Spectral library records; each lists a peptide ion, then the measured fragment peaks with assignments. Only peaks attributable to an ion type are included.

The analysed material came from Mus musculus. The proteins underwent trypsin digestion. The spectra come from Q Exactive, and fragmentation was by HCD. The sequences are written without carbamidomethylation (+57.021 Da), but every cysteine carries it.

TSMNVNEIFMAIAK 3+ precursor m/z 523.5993
120.081;40 [immonium F]
189.086;13 [b2+]
218.151;38 [y2+]
251.122;14 [int(FM-CO)]
279.116;19 [int(FM)]
350.154;42 [int(FMA)]
402.270;17 [y4+]
533.239;13 [b5+]
533.311;17 [y5+]
680.381;100 [y6+]
776.332;15 [b7+]
793.460;12 [y7+]
Estimated probability: 0.98

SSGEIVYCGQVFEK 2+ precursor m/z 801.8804
129.103;38 [y1-H2O+]
136.076;6 [immonium Y]
147.113;9 [y1+]
157.062;5 [b2-H2O+]
175.070;5 [b2+]
214.082;7 [b3-H2O+]
274.104;14 [int(SGE)]
285.157;7 [int(GQV)]
300.156;14 [int(GEI)]
343.124;11 [b4-H2O+]
361.136;59 [b4+]
423.227;22 [y3+]
456.211;12 [b5-H2O+]
474.222;12 [b5+]
522.291;8 [y4+]
707.373;9 [y6+]
867.402;32 [y7+]
1030.473;100 [y8+]
1129.536;64 [y9+]
1242.635;13 [y10+]
Estimated probability: 0.99

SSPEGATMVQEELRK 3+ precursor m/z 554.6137
129.103;10 [y1-H2O+]
130.086;6 [y1-NH3+]
147.077;45 [a2+]
147.113;9 [y1+]
175.072;22 [b2+]
284.126;21 [int(PEG)]
303.214;5 [y2+]
355.163;19 [int(PEGA)]
392.720;17 [y6-H2O++]
393.214;18 [y6-NH3++]
401.725;6 [y6++]
416.296;8 [y3+]
456.213;20 [int(PEGAT)]
496.589;100 [y13+++]
545.344;24 [y4+]
567.306;8 [y9++]
587.251;30 [int(PEGATM)]
602.826;6 [y10++]
631.334;43 [y11++]
674.383;56 [y5+]
687.341;7 [y12-NH3++]
695.854;34 [y12++]
744.382;57 [y13++]
784.436;5 [y6-H2O+]
785.418;25 [y6-NH3+]
802.440;76 [y6+]
901.506;32 [y7+]
1032.559;9 [y8+]
1133.590;9 [y9+]
1261.657;17 [y11+]
Estimated probability: 0.99

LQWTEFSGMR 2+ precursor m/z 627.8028
120.081;45 [immonium F]
159.093;26 [immonium W]
175.119;37 [y1+]
225.124;28 [b2-NH3+]
242.150;42 [b2+]
597.279;33 [y5+]
726.322;15 [y6+]
827.370;31 [y7+]
1013.451;100 [y8+]
Estimated probability: 0.99

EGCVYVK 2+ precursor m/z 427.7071
72.082;32 [immonium V]
84.045;30 [immonium E-H2O]
84.081;35 [immonium K-NH3]
101.108;2 [immonium K]
102.056;24 [a1+]
129.102;50 [y1-H2O+]
130.086;42 [y1-NH3+]
133.043;38 [immonium C(cam)]
136.076;42 [immonium Y]
147.113;100 [y1+]
159.079;2 [a2+]
169.061;22 [b2-H2O+]
187.072;2 [b2+]
246.181;33 [y2+]
329.091;76 [b3-H2O+]
334.676;3 [y5++]
409.245;47 [y3+]
508.312;20 [y4+]
668.344;2 [y5+]
Estimated probability: 0.98